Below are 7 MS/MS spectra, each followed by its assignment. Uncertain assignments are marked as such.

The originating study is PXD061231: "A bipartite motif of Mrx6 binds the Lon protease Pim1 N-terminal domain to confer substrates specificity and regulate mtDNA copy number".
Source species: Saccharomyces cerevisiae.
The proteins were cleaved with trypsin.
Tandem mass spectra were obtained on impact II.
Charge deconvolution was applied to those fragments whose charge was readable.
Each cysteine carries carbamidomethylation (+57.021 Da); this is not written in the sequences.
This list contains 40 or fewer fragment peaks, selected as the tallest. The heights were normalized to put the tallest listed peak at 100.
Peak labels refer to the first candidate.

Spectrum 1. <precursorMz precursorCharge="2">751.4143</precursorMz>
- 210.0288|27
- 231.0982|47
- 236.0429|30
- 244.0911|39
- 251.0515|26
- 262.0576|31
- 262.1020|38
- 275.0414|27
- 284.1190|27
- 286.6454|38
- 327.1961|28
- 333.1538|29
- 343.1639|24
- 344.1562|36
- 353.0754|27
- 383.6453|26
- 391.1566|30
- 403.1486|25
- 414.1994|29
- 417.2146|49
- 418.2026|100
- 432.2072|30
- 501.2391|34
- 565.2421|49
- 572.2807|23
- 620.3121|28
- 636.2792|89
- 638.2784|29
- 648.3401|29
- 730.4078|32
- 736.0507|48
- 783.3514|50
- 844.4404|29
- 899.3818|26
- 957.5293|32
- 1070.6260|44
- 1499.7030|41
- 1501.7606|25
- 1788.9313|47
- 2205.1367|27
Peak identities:
244.0911 b3-H2O
262.1020 b3
343.1639 b4-H2O
414.1994 b5-H2O
432.2072 b5
730.4078 y6
844.4404 y7
957.5293 y8
1070.6260 y9
Likeliest peptide: SSSVAIINVQDLQK (prob. 0.90)
Chemical formula: C64H112N18O23 | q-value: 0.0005 | Residues the ladder does not order: V4-A5, V9-K14

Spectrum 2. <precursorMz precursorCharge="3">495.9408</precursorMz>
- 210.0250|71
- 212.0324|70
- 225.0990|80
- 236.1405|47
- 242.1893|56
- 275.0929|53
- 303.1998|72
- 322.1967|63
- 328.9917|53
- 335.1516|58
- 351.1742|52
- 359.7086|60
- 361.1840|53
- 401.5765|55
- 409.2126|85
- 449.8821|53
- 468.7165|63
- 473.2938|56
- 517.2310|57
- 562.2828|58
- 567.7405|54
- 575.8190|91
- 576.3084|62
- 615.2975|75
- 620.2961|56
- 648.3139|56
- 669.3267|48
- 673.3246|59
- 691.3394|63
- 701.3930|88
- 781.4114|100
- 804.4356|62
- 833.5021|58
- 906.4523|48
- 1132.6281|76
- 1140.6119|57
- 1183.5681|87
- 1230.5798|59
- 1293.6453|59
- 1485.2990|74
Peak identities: none made
Likeliest peptide: no peptide assigned

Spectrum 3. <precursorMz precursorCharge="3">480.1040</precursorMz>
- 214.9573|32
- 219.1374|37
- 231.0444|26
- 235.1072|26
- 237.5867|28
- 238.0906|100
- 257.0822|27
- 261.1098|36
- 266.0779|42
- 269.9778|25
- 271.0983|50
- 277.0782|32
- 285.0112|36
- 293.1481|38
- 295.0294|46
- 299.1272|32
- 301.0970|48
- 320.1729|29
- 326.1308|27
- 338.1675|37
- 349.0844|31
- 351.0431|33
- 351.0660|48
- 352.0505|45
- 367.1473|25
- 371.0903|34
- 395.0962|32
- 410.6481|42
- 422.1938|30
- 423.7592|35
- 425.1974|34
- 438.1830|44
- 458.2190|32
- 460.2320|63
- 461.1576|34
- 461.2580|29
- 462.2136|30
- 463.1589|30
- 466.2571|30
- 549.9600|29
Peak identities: none made
Likeliest peptide: unidentified

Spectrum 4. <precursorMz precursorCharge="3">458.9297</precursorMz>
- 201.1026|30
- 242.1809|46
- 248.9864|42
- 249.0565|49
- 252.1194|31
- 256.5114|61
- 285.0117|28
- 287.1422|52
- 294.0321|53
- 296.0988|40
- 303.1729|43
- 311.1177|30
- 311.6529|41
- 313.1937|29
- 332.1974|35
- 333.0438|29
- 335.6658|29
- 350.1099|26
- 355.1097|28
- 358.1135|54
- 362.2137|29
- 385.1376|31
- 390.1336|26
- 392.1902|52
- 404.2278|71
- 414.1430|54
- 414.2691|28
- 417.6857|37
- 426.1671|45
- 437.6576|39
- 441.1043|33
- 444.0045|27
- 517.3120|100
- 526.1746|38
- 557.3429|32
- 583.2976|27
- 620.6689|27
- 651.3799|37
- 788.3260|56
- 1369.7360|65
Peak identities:
303.1729 y2
404.2278 y3
517.3120 y4
Likeliest peptide: VDGIFVNILTQR (prob. 0.60)

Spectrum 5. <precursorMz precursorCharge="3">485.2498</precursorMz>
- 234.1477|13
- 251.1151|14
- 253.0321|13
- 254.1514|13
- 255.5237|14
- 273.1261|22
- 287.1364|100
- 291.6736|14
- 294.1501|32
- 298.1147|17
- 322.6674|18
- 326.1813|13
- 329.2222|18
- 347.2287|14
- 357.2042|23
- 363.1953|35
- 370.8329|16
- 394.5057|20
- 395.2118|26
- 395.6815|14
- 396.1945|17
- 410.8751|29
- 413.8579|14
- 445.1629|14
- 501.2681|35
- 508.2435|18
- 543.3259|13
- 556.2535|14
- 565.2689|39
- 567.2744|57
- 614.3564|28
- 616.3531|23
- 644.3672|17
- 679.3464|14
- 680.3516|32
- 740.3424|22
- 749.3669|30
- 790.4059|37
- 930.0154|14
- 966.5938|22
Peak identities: none made
Likeliest peptide: no confident match

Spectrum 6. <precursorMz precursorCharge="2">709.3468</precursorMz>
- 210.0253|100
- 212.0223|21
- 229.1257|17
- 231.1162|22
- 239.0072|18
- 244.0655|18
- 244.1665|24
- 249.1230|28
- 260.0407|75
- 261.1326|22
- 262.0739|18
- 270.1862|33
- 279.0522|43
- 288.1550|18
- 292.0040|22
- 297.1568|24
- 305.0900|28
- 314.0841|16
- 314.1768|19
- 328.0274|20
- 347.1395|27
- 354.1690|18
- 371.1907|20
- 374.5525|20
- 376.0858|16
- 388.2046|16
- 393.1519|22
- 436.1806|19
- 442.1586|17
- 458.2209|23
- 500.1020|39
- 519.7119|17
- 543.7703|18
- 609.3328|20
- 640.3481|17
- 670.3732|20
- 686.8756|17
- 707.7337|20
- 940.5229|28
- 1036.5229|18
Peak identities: none made
Likeliest peptide: none found

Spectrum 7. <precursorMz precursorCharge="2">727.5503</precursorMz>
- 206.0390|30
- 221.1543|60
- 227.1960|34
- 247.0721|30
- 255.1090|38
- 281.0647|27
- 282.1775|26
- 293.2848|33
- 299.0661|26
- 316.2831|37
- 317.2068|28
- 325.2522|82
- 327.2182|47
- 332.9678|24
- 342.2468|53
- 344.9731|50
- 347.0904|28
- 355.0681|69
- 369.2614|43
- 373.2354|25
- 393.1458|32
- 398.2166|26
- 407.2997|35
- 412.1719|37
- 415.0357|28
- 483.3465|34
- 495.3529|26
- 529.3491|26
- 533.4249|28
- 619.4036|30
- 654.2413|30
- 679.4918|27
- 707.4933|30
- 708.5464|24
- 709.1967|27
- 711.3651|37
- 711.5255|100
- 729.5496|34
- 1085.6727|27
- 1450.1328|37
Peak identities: none made
Likeliest peptide: no confident match